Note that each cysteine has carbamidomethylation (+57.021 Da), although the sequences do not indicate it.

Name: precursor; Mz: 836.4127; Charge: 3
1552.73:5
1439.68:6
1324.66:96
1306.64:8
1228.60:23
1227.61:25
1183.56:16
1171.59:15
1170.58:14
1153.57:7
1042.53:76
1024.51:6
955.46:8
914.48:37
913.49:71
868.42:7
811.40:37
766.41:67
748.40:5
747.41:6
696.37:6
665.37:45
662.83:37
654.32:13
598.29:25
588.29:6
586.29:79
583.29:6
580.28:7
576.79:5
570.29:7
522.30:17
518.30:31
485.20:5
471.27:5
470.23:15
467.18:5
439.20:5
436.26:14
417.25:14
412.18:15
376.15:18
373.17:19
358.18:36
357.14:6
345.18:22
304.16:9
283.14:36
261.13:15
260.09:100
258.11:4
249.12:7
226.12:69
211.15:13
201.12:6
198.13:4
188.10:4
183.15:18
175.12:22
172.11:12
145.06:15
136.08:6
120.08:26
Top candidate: SGDLPQPIM(ox)LDPGQEFTFTIER (99%)
Formula: C111H171N27O37S; Calculated mass: 2506.2050 Da; Precursor mass error: +4.5 ppm; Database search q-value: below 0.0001; Measured neutral mass: 2506.216 Da; Order not shown by the fragments: S1-G2, P7-M9
Interpreted peaks: 175.12 (y1), 304.16 (y2), 417.25 (y3), 518.30 (y4), 665.37 (y5), 766.41 (y6), 913.49 (y7), 1042.53 (y8), 1170.58 (y9), 1227.61 (y10), 1324.66 (y11), 662.83 (y11++), 1439.68 (y12), 145.06 (b2), 260.09 (b3), 373.17 (b4), 470.23 (b5), 598.29 (b6), 955.46 (b9), 1183.56 (b11), 748.40 (y6-H2O), 1024.51 (y8-H2O), 1153.57 (y9-NH3), 576.79 (y9-H2O++), 1306.64 (y11-H2O), 654.32 (y11-NH3++), 580.28 (b6-H2O), 345.18 (a4), 570.29 (a6), 183.15 (LP-CO internal), 198.13 (PQ-CO internal), 211.15 (LP internal), 226.12 (PQ internal), 249.12 (FT internal), 258.11 (QE internal), 261.13 (IM(ox) internal), 283.14 (PGQ internal), 358.18 (PIM(ox) internal), 376.15 (M(ox)LD internal), 412.18 (PGQE internal), 436.26 (LPQP internal), 471.27 (PIM(ox)L internal), 583.29 (PQPIM(ox) internal), 586.29 (PIM(ox)LD internal), 120.08 (imm(F)), 1171.59 (y9 iso1)

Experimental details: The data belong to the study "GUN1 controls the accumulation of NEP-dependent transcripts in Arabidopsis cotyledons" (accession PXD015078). Taxon: Arabidopsis thaliana. Conditions of this sample: strain: Col-0; genotype: wild type; material: seedlings (cotyledons); treatment: lincomycin; time: 6 days after sowing; extract: soluble protein fraction. The digest was prepared with trypsin. The instrument used was Q Exactive.